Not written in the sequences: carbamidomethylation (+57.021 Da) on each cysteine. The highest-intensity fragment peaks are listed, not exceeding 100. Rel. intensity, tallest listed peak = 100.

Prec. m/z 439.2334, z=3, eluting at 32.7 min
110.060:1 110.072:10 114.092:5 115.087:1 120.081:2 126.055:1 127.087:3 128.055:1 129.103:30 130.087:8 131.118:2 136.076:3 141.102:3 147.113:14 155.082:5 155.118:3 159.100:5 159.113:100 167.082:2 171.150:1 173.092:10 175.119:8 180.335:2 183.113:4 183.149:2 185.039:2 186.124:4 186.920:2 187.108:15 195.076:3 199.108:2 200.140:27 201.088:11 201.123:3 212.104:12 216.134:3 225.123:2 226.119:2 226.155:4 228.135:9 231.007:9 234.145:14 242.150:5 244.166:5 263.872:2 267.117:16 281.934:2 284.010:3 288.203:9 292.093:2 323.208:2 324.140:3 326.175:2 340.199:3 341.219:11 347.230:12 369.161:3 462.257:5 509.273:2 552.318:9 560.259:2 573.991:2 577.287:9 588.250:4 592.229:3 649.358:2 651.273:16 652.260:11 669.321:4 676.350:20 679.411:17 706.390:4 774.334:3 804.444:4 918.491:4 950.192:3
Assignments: 147.113 = y1 +K, 234.145 = y2 +S, 347.230 = y3 +L, 462.257 = y4 +D, 577.287 = y5 +D, 676.350 = y6 +V, 804.444 = y7 +K, 918.491 = y8 +N, 187.108 = b2 +SV, 129.103 = y1-H2O, 130.087 = y1-NH3, 216.134 = y2-H2O, 560.259 = y5-NH3, 159.113 = a2, 340.199 = int(PNK), 669.321 = int(PNKVDD)
Best match: SVNPNKVDDLSK
Probability correct: 0.99
Modified residues: none; Chemical formula: C55H94N16O21; Monoisotopic mass: 1314.6779 Da; Mass error: +0.3 ppm; Bonds covered: 9 of 11; Source protein: Gastrokine-1 (GKN1, Q9NS71); Position in protein: 122-133; Taxon: Homo sapiens; Measured neutral mass: 1314.678 Da; Order taken from the database: S1-V2, N3-P4

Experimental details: Taxon: Homo sapiens. Fragmentation by HCD.